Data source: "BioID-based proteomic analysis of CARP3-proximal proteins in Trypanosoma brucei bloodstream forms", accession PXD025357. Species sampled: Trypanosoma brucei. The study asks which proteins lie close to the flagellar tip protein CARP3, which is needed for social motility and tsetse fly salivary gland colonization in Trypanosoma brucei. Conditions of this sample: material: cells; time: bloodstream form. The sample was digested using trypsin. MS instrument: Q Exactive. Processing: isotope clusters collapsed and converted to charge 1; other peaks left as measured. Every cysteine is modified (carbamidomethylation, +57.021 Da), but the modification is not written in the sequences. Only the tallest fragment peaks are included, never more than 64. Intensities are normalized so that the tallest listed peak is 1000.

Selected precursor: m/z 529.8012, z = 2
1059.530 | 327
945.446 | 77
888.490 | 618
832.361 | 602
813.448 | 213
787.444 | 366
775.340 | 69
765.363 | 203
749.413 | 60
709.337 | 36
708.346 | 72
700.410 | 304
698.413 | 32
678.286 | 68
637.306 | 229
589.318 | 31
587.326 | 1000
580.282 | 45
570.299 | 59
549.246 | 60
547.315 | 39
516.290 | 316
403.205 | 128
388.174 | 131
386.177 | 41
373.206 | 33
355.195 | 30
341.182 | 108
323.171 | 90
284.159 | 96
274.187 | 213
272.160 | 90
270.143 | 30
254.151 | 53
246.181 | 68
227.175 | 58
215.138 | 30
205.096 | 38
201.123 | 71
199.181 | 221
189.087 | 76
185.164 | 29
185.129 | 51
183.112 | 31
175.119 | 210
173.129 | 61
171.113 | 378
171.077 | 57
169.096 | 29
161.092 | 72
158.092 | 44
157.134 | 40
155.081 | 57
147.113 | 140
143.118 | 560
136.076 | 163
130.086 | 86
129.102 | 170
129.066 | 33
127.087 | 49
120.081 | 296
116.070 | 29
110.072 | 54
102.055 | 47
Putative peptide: AVTSIALNNR
Confidence: 0.99
Calculated mass: 1057.5880 Da
Precursor mass error: -0.2 ppm
Matched intensity: 52%
Cleavages seen: 7 of 9
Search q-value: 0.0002
Protein's organism: Trypanosoma brucei
Precursor neutral mass: 1057.588 Da
Identified fragments: 143.118 -> a2 | 157.134 -> int(IA-CO) | 158.092 -> y1-NH3 | 161.092 -> int(TS-CO) | 171.077 -> int(TS-H2O) | 171.113 -> b2 | 173.129 -> int(VT-CO) | 175.119 -> y1 | 183.112 -> int(VT-H2O) | 185.129 -> int(IA) | 189.087 -> int(TS) | 201.123 -> int(VT) | 254.151 -> b3-H2O | 272.160 -> b3 | 341.182 -> b4-H2O | 373.206 -> int(TSIA) | 386.177 -> y3-NH3 | 403.205 -> y3 | 516.290 -> y4 | 570.299 -> y5-NH3 | 587.326 -> y5 | 700.410 -> y6 | 787.444 -> y7 | 888.490 -> y8